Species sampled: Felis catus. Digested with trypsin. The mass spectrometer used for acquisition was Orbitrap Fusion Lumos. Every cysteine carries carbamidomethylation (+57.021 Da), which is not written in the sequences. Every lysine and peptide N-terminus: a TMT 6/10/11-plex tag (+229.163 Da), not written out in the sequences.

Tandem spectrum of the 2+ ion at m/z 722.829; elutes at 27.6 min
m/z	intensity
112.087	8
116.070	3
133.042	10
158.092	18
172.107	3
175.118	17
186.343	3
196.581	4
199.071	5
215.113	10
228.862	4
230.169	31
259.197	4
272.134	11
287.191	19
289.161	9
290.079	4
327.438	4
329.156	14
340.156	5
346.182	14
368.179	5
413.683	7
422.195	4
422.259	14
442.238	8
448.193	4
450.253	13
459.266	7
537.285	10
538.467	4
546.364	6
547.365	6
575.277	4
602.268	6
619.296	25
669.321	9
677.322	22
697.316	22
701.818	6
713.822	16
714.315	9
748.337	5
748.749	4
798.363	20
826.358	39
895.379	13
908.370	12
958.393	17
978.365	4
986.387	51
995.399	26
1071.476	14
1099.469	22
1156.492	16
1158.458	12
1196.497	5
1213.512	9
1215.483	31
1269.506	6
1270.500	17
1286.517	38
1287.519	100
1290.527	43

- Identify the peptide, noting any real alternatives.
    GYSCECLGGGR	0.99

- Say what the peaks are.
  986.387 b6
826.358 b5
230.169 intact tag
995.399 y9
619.296 y6
697.316 b4
1099.469 b7
798.363 a5
287.191 b1
158.092 y1-NH3
958.393 a6
175.118 y1
1156.492 b8
713.822 precursor-H2O^2
329.156 y4-NH3
1071.476 a7
422.259 a2
346.182 y4
450.253 b2
908.370 y8
1158.458 y10
272.134 y3-NH3
215.113 y2-NH3
537.285 b3
133.042 imm(C(cam))
289.161 y3
714.315 precursor-NH3^2
669.321 a4
1213.512 b9
112.087 imm(R-NH3)
442.238 y5-NH3
459.266 y5
602.268 y6-NH3
748.337 y7
290.079 internal-CE
259.197 a1
978.365 y9-NH3

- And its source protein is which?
  14 kDa phosphohistidine phosphatase (PHPT1, A0ABI8AJE9), residues 68 to 78.

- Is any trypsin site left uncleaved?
  Zero missed sites.

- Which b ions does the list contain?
  b1, b2, b3, b4, b5, b6, b7, b8 and b9.

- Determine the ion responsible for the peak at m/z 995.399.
  That peak, m/z 995.399, is y9: the last 9 residues (SCECLGGGR), charge 1+.